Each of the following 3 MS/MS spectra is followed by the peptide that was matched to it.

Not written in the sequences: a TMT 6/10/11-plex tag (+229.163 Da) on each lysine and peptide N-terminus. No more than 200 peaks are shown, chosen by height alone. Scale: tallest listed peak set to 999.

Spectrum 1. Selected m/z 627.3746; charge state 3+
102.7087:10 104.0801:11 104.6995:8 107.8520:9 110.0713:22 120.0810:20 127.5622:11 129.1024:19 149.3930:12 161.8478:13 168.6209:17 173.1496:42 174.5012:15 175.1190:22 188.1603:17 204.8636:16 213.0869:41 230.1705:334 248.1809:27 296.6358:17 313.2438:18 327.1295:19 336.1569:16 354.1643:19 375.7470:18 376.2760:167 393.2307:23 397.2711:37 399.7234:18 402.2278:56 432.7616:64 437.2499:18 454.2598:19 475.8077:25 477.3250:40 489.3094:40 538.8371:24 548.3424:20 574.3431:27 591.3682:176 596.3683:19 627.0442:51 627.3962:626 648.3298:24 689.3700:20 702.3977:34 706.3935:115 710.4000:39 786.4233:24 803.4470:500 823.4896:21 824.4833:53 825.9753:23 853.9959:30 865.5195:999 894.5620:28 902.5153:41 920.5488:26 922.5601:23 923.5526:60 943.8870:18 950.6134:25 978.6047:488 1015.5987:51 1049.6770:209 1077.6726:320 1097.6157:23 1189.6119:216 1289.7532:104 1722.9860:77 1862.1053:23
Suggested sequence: YKDLVPDNTK
Estimated confidence: very strong
Mass error: -0.2 ppm | Bonds covered: 9 of 9
Fragment matches: 865.5195 b3, 803.4470 y5, 978.6047 b4, 230.1705 tag ion, 1077.6726 b5, 1049.6770 a5, 591.3682 y3, 376.2760 y1, 706.3935 y4, 1289.7532 b7, 402.2278 y5²⁺, 1015.5987 y7, 213.0869 int. PD, 902.5153 y6, 477.3250 y2, 702.3977 b8²⁺, 574.3431 y3-NH3, 950.6134 a4, 786.4233 y5-NH3, 393.2307 b1, 689.3700 y4-NH3, 327.1295 int. PDN, 375.7470 b2²⁺

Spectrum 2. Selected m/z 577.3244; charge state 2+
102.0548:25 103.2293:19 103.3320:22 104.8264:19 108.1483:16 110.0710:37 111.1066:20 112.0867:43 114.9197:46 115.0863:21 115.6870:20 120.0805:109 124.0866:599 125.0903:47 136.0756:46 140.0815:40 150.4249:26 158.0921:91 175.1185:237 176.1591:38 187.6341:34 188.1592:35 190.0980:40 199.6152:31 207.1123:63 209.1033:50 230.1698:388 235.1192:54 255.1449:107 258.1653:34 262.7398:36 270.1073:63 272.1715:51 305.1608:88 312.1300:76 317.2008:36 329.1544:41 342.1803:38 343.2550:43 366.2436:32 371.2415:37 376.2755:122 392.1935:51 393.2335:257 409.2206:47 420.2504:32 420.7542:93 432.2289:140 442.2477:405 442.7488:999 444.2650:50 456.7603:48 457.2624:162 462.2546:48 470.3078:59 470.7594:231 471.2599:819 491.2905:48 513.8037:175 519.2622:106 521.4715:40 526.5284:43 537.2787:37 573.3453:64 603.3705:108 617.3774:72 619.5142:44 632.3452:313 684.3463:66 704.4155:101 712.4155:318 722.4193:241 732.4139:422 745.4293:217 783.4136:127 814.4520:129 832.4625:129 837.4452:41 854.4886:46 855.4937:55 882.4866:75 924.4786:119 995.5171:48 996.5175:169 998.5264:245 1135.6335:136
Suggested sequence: SDSLLSFR
Estimated confidence: very strong
Mass error: +0.1 ppm | Bonds covered: 7 of 7
Fragment matches: 230.1698 tag ion, 632.3452 b4, 722.4193 y6, 175.1185 y1, 745.4293 b5, 432.2289 b2, 814.4520 b6-H2O, 832.4625 b6, 120.0805 F immonium, 519.2622 b3, 704.4155 y6-H2O, 158.0921 y1-NH3, 305.1608 y2-NH3, 617.3774 y5-H2O, 392.1935 y3-NH3, 409.2206 y3, 112.0867 R-NH3 immonium, 837.4452 y7, 317.2008 b1

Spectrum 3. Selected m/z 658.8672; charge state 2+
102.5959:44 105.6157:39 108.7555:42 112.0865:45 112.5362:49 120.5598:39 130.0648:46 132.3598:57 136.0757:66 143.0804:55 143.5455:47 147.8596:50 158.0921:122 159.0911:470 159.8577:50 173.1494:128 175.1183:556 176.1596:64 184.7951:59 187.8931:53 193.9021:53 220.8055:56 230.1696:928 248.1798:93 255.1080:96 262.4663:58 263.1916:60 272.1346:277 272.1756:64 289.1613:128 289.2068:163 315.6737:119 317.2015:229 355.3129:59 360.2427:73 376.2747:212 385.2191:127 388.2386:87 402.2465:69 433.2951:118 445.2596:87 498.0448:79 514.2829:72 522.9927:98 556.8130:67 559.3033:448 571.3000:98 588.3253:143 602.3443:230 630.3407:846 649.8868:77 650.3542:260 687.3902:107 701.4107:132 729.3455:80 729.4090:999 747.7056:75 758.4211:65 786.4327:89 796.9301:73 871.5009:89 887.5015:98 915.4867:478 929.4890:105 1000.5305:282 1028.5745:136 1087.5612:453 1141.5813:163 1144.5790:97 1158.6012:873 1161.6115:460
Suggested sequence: SAGNAVWLNR
Estimated confidence: very strong
Mass error: -0.1 ppm | Bonds covered: 9 of 9
Fragment matches: 729.4090 b6, 230.1696 tag ion, 630.3407 b5, 175.1183 y1, 915.4867 b7, 159.0911 W immonium, 559.3033 b4, 1000.5305 y9, 272.1346 y2-NH3, 650.3542 p-NH3²⁺, 602.3443 a5, 317.2015 b1, 289.2068 a1, 588.3253 y4, 1028.5745 b8, 701.4107 a6, 289.1613 y2, 385.2191 y3-NH3, 158.0921 y1-NH3, 687.3902 y5, 929.4890 y8, 571.3000 y4-NH3, 445.2596 b3, 388.2386 b2, 360.2427 a2, 402.2465 y3, 758.4211 y6, 112.0865 R-NH3 immonium

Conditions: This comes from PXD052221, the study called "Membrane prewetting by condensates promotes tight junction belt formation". The specimen is from Canis lupus familiaris. Proteins were digested with trypsin. The peptides were measured on Orbitrap Fusion Lumos.